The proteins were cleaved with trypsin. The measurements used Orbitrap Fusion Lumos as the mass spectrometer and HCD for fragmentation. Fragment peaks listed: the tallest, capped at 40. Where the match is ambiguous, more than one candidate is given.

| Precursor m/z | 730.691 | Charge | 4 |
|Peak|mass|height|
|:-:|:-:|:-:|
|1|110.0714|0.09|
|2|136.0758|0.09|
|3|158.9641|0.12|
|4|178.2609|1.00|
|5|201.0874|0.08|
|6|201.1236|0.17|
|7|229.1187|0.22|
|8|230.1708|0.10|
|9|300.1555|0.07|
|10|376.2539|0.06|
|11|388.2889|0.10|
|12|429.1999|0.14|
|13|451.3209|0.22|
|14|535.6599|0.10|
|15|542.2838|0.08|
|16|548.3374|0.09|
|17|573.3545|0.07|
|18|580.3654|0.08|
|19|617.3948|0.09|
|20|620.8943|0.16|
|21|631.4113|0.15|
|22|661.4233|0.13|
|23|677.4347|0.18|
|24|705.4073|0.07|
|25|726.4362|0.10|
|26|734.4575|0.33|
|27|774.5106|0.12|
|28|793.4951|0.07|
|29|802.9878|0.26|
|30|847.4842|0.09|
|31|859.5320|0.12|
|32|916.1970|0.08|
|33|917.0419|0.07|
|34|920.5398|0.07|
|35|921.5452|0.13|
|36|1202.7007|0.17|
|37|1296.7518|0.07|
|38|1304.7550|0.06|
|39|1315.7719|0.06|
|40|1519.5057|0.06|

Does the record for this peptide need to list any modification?
Yes: a TMTpro tag on K7, a TMTpro tag on K16 and a TMTpro tag on K17.

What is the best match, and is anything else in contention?
DIAEIIK[+304.2071]DIHNLEDIK[+304.2071]K[+304.2071] (99%)

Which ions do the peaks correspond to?
110.0714 (H immonium), 201.0874 (int. AE), 201.1236 (a(2)), 229.1187 (b(2)), 300.1555 (b(3)), 429.1999 (b(4)), 451.3209 (y(1)), 535.6599 (y(8) 3+), 542.2838 (b(5)), 548.3374 (int. K[+304.2071]D), 573.3545 (y(9) 3+), 620.8943 (y(5) 2+), 661.4233 (int. IK[+304.2071]D), 677.4347 (y(6) 2+), 726.4362 (prec-NH3 4+), 734.4575 (y(7) 2+), 774.5106 (int. IIK[+304.2071]D), 793.4951 (y(12) 3+), 802.9878 (y(8) 2+), 859.5320 (y(9) 2+), 917.0419 (y(10) 2+), 1202.7007 (b(8)), 1315.7719 (b(9))

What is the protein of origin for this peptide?
Laminin subunit gamma-1 (Lamc1, P02468), residues 1576 to 1592.

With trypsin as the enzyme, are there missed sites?
The number of missed sites is 2: after K7 and K16.